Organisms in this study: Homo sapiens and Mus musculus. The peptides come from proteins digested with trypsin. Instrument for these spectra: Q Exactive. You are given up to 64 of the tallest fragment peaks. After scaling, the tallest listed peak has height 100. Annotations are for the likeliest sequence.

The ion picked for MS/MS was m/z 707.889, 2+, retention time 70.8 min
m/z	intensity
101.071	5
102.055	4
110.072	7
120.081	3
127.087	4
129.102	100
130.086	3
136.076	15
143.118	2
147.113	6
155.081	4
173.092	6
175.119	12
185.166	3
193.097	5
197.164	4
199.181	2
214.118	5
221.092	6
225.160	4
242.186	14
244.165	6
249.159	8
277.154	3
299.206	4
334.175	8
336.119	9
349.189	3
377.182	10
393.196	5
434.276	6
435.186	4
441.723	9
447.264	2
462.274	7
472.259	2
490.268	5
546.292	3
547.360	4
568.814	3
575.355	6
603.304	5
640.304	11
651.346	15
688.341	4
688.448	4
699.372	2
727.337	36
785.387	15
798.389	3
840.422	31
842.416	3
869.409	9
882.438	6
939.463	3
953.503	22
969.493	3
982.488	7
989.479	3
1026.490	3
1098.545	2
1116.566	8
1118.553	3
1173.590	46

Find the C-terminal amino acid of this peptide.
That is arginine (R).

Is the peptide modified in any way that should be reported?
No reportable modification.

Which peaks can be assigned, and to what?
175.12,y1
640.30,y6
727.34,y7
840.42,y8
953.50,y9
1116.57,y10
1173.59,y11
651.35,y12++
242.19,b2
299.21,b3
462.27,b4
575.36,b5
225.16,b2-NH3
434.28,a4
547.36,a5
699.37,p-NH3++
193.10,int(GY-CO)
221.09,int(GY)
334.18,int(GYL)
349.19,int(KGY)
447.26,int(GYLI)
136.08,Imm-Y

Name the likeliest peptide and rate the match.
LKGYLISGSSYAR
Estimated confidence: 0.99
Likely also present: LYQGHLQEESGPPPESMPK (3+), giving y1 147.11, y2 244.17, b2 277.15, y7 785.39, y8 882.44, y9 939.46, y10 1026.49